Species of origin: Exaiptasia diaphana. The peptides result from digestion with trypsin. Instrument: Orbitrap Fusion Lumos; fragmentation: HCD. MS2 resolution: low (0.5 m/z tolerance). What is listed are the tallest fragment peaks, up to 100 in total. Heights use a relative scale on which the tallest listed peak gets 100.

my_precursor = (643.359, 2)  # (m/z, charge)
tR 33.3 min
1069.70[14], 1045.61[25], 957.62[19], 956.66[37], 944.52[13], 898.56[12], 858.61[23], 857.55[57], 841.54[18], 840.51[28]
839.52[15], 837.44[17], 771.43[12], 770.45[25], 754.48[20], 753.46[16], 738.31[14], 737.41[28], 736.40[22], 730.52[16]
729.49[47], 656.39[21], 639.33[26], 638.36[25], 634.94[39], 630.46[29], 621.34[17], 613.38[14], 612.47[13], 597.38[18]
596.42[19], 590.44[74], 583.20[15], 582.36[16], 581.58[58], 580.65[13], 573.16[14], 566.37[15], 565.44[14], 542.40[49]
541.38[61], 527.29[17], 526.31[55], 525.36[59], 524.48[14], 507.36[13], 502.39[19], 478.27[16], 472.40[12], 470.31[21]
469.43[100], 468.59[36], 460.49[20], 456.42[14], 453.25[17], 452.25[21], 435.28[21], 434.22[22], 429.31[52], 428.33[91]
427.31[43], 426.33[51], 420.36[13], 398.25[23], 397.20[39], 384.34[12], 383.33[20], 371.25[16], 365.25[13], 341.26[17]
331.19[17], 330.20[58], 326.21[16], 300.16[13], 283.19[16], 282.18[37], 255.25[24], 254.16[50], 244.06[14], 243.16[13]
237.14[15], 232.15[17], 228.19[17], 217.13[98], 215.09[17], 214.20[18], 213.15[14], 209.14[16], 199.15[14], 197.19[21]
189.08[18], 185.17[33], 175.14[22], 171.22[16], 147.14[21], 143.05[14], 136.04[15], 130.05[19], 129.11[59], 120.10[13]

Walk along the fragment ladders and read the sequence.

The 2+ precursor ion, m/z 643.359, has neutral mass 1284.703 Da.

y ions read from the C-terminal end; the starting point is water plus a proton (19.018):
y1 147.14: +128.12 = K/Q
y? 502.39: +355.25 = an unread stretch
y? 630.46: +128.07 = K/Q
y? 729.49: +99.03 = V
y? 857.55: +128.06 = K/Q
y? 956.66: +99.11 = V
y? 1069.70: +113.04 = L/I
Last y ion to whole peptide (MH+): 216.01 = a gap that fits D + T, or E + S (order open)

b series read N-terminus first; origin at a proton (1.007):
b2 217.13: +216.12 = a gap that fits D + T, or E + S (order open)
b3 330.20: +113.07 = L/I
b? 656.39: +326.19 = a gap consistent with Y + Y
b? 898.56: +242.17 = a gap that fits E + L/I, or K/Q + N (order open)
Mass difference, last b ion to MH+ minus H2O: 369.14 = an unread stretch

Across the two ladders, b 898.56 to the complement of y 502.39: 114.23 = N
Across the two ladders, b 898.56 to the complement of y 147.14: 241.02 = a gap that fits K/Q + L/I (order open)

What the steps support is [gap 216.12]LV(K/Q)V(K/Q)N[gap 241.02](K/Q); they leave the rest open. I and L are not distinguished.

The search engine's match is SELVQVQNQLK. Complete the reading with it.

216.12: SE, 216.075 by calculation
241.02: QL, 241.143 by calculation
The whole peptide comes to 1284.704 Da, against 1284.703 measured.

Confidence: confident, 99%
Peak annotations:
129.11  y1-H2O
147.14  y1
189.08  a2
199.15  b2-H2O
217.13  b2
330.20  b3
365.25  y6^2
371.25  y3-NH3
502.39  y4
613.38  y5-NH3
630.46  y5
638.36  b6-H2O
656.39  b6
729.49  y6
730.52  y6 13C
840.51  y7-NH3
841.54  y7-NH3 13C
857.55  y7
858.61  y7 13C
898.56  b8
956.66  y8
957.62  y8 13C
1069.70  y9